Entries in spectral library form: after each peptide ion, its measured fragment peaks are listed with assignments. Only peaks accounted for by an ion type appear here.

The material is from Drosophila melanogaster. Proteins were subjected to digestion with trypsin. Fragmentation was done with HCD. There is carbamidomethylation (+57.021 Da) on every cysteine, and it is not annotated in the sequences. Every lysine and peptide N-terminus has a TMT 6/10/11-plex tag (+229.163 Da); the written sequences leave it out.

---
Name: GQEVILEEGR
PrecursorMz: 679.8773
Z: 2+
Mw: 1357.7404
x: [112.088, 158.093, 175.119, 215.114, 230.170, 232.141, 243.134, 258.109, 361.183, 387.255, 415.250, 516.299, 544.293, 643.361, 756.446]
y: [27, 56, 90, 25, 100, 72, 22, 14, 28, 29, 21, 43, 81, 68, 48]
label: ["imm(R-NH3)", "y1-NH3", "y1", "y2-NH3", "whole tag", "y2", "internal LE", "internal QE", "y3", "a2", "b2", "a3", "b3", "b4", "b5"]
Conf.: very strong

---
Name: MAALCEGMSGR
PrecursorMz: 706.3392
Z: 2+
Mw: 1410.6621
x: [112.087, 133.043, 145.061, 157.134, 158.093, 175.119, 185.129, 189.070, 215.114, 230.171, 232.141, 274.122, 276.102, 290.082, 302.147, 319.173, 333.217, 347.103, 361.212, 404.255, 432.249, 450.215, 475.291, 478.144, 490.208, 503.287, 507.236, 588.378, 616.371, 618.271, 636.277, 697.337, 748.406, 776.403, 779.285, 796.309, 877.451, 905.445, 909.395, 962.468, 980.432, 1051.469, 1065.512, 1093.510, 1162.539]
y: [14, 16, 3, 3, 27, 41, 4, 3, 11, 100, 9, 6, 3, 8, 12, 6, 23, 17, 29, 7, 25, 3, 6, 3, 5, 44, 39, 3, 35, 3, 8, 4, 7, 17, 4, 11, 4, 12, 10, 30, 17, 32, 3, 4, 3]
label: ["imm(R-NH3)", "imm(C(cam))", "internal SG", "internal AL-CO", "y1-NH3", "y1", "internal AL", "internal GM", "y2-NH3", "whole tag", "y2", "internal LC", "internal GMS", "internal CE", "y3-NH3", "y3", "a1", "internal CEG", "b1", "a2", "b2", "y4", "a3", "internal CEGM", "y5-NH3", "b3", "y5", "a4", "b4", "y6-H2O", "y6", "prec-H2O^2", "a5", "b5", "y7-NH3", "y7", "a6", "b6", "y8", "b7", "y9", "y10", "a8", "b8", "b9-H2O"]
Conf.: very strong

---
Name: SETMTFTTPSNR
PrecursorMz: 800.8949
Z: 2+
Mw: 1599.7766
x: [120.081, 175.119, 230.170, 272.135, 289.208, 299.135, 317.202, 418.250, 446.245, 456.219, 473.247, 529.282, 547.293, 678.335, 751.388, 779.383, 926.456]
y: [32, 52, 100, 21, 15, 14, 32, 23, 28, 23, 30, 17, 30, 41, 16, 19, 16]
label: ["imm(F)", "y1", "whole tag", "y2-NH3", "a1", "internal PSN", "b1", "a2", "b2", "y4-NH3", "y4", "b3-H2O", "b3", "b4", "a5", "b5", "b6"]
Conf.: very strong